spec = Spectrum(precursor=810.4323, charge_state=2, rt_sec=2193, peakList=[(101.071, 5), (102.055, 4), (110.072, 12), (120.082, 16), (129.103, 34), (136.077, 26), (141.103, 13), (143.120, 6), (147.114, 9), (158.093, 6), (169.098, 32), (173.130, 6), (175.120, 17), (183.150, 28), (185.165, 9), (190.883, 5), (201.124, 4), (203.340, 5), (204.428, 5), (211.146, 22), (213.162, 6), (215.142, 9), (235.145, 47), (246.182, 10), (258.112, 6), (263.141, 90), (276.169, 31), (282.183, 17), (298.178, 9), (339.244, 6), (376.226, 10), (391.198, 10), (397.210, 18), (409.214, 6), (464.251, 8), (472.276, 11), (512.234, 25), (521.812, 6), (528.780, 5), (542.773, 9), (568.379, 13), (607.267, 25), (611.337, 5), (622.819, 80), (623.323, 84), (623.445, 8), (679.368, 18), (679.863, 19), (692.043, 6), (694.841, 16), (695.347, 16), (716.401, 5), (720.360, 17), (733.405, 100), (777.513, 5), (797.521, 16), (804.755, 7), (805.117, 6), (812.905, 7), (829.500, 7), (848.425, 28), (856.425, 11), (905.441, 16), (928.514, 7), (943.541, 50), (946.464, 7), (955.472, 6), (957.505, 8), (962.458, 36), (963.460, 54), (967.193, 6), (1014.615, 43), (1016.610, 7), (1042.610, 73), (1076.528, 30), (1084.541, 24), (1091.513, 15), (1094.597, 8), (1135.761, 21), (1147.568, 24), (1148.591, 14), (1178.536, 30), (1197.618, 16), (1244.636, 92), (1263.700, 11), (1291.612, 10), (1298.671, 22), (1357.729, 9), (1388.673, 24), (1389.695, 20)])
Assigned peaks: 175.120 -> y1, 733.405 -> y7, 848.425 -> y8, 963.460 -> y9, 1076.528 -> y10, 1147.568 -> y11, 1244.636 -> y12, 622.819 -> y12^2, 1357.729 -> y13, 679.368 -> y13^2, 263.141 -> b2, 376.226 -> b3, 158.093 -> y1-NH3, 235.145 -> a2, 282.183 -> int(LPA), 397.210 -> int(PALD), 120.082 -> imm. F, 136.077 -> imm. Y, 623.323 -> y12^2 isotope, 679.863 -> y13^2 isotope
Best match: VYLPALDDPFSGAVR (prob. 0.99)
PTMs: none
Monoisotopic mass: 1618.8355 Da
Matched intensity: 44%
Backbone bonds with an ion: 8 of 14
From protein: Metallophosphoesterase (DEACI_0365, A0A8S0X6F9)
Neutral mass: 1618.850 Da
Stretches of unproven order: V1-Y2, P9-V14
Likely also present: VLVRVDFNVPLSEGGQITDDTR, 3+, precursor 810.76. Ions: 213.162 -> b2, 276.169 -> y2, 391.198 -> y3, 720.360 -> y6, 829.500 -> b7, 905.441 -> y8, 943.541 -> b8, 962.458 -> y9, 1042.610 -> b9, 1178.536 -> y11, 1388.673 -> y13

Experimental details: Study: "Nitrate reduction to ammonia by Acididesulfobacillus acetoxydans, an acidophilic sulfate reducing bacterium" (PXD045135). Sample species: Acididesulfobacillus acetoxydans. Recorded for this sample: strain: DSM 29876; material: cells; medium: anoxic basal medium with glycerol and yeast extract; time: mid-exponential phase; treatment: nitrate as electron acceptor (20 mM nitrate). The proteins had been digested by trypsin. Instrument used: Orbitrap Exploris 480. Fragmentation used: HCD.